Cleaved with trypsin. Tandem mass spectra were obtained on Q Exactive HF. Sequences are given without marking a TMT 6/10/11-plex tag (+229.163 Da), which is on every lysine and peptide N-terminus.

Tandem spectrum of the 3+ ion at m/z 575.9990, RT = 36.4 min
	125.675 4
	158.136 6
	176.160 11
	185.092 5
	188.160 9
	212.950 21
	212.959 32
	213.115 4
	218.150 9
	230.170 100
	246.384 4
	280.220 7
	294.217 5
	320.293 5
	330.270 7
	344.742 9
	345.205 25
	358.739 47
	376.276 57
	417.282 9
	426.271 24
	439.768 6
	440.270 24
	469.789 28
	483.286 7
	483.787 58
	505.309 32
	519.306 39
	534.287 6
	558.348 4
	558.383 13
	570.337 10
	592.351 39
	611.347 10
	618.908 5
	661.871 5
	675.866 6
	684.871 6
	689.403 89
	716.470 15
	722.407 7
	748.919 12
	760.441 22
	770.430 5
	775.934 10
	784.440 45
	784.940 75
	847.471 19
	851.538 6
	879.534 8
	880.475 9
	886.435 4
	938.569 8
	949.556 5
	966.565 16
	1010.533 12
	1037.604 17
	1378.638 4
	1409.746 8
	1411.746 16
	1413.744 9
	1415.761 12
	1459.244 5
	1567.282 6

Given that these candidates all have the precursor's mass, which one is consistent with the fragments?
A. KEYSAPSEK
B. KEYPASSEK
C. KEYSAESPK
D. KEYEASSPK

Candidate A, KEYSAPSEK. Number of matched b and y ions: 18 for A, 12 for B, 16 for C and 9 for D.

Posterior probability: 99%
Fragment annotation: {"376.276": "y1+", "592.351": "y3+", "689.403": "y4+", "345.205": "y4++", "760.441": "y5+", "847.471": "y6+", "1010.533": "y7+", "294.217": "b1++", "716.470": "b2+", "358.739": "b2++", "879.534": "b3+", "440.270": "b3++", "966.565": "b4+", "483.787": "b4++", "1037.604": "b5+", "519.306": "b5++", "611.347": "b7++", "675.866": "b8++", "851.538": "a3+", "938.569": "a4+", "185.092": "internal PS", "230.170": "intact tag"}